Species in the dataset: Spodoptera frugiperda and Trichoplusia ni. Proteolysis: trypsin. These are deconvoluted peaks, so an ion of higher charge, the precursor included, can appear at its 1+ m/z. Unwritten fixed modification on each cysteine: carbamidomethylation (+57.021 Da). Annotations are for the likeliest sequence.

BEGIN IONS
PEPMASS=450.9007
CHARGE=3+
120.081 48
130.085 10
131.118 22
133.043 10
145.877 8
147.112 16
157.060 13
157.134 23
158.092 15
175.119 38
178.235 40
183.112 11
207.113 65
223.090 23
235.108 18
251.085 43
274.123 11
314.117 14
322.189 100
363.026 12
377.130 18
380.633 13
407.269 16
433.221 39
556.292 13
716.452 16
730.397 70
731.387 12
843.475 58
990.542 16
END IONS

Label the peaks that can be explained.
[(147.112, "y1"), (407.269, "y3"), (730.397, "y6"), (843.475, "y7"), (990.542, "y8"), (274.123, "b2"), (130.085, "y1-NH3"), (120.081, "imm F"), (133.043, "imm C(cam)")]

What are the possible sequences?
ICSFLDAHFLK 0.99

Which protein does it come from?
F-box/WD repeat-containing protein 9-like isoform X1 (LOC113502021, A0A7E5WFJ1, Trichoplusia ni), residues 54 to 64.

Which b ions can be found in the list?
b2.

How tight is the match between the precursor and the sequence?
The deviation from the calculated m/z of 450.9007 is +0.1 ppm.